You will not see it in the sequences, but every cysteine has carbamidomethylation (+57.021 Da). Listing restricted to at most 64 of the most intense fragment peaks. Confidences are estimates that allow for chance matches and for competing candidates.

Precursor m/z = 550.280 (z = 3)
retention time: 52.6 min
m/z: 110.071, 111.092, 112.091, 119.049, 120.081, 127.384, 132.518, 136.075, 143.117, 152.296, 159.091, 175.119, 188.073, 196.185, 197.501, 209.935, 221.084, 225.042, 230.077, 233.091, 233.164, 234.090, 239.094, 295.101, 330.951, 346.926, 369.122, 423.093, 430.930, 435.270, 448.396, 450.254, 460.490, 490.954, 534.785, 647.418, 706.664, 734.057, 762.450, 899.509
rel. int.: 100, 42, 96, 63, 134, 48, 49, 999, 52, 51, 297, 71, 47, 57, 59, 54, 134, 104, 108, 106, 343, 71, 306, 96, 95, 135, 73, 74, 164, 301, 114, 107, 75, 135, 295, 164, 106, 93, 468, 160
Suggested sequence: YNDGLWHDVIFIR isolated at M+1 (90%)
PTMs: none; Formula: C78H110N20O20; Monoisotopic mass: 1646.8205 Da; Cleavages seen: 5 of 12; Species: Homo sapiens; Measured neutral mass: 1647.818 Da (M+1 peak)
Assigned peaks: 110.07 -> imm H, 120.08 -> imm F, 136.08 -> imm Y, 159.09 -> imm W, 175.12 -> y1, 230.08 -> internal ND, 435.27 -> y3, 450.25 -> y7++, 534.79 -> y8-NH3++, 647.42 -> y5, 762.45 -> y6, 899.51 -> y7

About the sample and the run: Sample source (organism): Homo sapiens. Digestion of the proteins employed trypsin. Precursors were fragmented using HCD.